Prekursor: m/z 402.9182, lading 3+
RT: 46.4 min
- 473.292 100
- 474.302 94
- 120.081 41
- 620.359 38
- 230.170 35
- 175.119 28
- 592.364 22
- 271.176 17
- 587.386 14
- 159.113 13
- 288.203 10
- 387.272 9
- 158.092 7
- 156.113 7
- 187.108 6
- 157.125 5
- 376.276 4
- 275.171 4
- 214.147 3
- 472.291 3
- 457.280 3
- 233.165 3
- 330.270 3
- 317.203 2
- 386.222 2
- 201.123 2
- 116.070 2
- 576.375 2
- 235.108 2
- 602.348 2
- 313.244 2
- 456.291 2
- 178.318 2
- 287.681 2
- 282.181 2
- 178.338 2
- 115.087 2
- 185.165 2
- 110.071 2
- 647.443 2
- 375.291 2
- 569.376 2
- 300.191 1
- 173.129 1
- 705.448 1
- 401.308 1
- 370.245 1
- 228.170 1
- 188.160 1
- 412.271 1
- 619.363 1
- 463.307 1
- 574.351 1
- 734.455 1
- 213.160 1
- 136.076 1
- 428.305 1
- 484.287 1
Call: K[TMT6plex]DFISVLR 0.95
Elemental formula: C53[13C]4H96N13[15N]O14
Theoretical neutral mass: 1205.7335 Da
Error: -0.6 ppm
Backbone bonds with an ion: 6 of 7
Organism: Homo sapiens
Neutral mass: 1205.733 Da
Ion assignments: 175.119 (y(1)); 288.203 (y(2)); 387.272 (y(3)); 474.302 (y(4)); 587.386 (y(5)); 734.455 (y(6)); 473.292 (b(2)); 620.359 (b(3)); 158.092 (y(1)-NH3); 271.176 (y(2)-NH3); 370.245 (y(3)-NH3); 456.291 (y(4)-H2O); 457.280 (y(4)-NH3); 569.376 (y(5)-H2O); 602.348 (b(3)-H2O); 330.270 (a(1)); 592.364 (a(3)); 159.113 (SV-CO internal); 173.129 (IS-CO internal); 185.165 (VL-CO internal); 187.108 (SV internal); 201.123 (IS internal); 213.160 (VL internal); 282.181 (ISV-H2O internal); 300.191 (ISV internal); 120.081 (imm(F)); 230.170 (intact tag)

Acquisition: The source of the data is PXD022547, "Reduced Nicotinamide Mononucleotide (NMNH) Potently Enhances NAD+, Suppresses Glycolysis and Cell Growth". Sample source (organism): Homo sapiens. Sample conditions: material: cultured cells. Digestion enzyme: trypsin. Instrument: Orbitrap Fusion Lumos, HCD.